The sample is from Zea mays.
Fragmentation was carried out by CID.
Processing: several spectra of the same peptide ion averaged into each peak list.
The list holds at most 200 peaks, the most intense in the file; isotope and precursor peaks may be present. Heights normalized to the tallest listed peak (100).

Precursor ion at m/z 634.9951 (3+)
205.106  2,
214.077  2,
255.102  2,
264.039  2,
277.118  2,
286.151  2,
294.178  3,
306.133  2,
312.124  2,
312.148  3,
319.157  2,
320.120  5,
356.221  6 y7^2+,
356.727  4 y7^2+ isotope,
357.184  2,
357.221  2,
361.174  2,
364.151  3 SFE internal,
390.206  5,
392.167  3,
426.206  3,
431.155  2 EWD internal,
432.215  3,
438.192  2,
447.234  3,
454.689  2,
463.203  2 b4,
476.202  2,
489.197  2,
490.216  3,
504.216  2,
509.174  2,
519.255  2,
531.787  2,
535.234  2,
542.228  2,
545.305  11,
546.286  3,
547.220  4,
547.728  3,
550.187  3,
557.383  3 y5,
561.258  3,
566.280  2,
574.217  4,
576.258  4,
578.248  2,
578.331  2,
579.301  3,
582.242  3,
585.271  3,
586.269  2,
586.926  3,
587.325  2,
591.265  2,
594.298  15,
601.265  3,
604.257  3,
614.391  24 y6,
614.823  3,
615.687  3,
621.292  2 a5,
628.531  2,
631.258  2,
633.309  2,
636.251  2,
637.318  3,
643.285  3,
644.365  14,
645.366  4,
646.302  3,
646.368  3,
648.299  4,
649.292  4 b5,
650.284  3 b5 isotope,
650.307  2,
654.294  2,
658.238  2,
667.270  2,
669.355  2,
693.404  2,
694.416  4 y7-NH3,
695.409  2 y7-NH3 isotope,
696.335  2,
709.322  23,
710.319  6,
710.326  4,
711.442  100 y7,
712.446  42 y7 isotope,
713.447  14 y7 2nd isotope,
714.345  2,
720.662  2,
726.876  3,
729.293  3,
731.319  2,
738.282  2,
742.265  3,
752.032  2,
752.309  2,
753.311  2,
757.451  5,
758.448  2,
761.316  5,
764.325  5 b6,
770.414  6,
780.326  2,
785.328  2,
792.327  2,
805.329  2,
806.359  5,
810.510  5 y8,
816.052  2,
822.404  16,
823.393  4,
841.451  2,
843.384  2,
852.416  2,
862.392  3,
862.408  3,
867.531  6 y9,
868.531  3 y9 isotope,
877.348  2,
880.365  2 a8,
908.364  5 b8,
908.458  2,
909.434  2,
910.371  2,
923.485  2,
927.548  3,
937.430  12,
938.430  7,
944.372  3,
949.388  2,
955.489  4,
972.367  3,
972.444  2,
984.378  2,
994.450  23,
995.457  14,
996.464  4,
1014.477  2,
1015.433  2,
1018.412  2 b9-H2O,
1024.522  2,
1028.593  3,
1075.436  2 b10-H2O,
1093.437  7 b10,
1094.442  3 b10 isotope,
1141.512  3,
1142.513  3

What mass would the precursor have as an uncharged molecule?
With 1.00728 as the proton mass, (m/z − 1.00728) × 3 = 1901.963 Da.

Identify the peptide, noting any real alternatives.
VSFEWDGSQGVPGAVLVR
Confidence: confident
Alternative assignments: none

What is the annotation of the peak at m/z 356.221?
m/z 356.221: y7^2+, the last 7 residues (PGAVLVR), charge 2+.

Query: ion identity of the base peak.
The annotation at m/z 711.442 is y7, which stands for the last 7 residues (PGAVLVR), charge 1+.

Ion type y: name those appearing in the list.
y5, y6, y7, y8 and y9.

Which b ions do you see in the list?
b4, b5, b6, b8 and b10.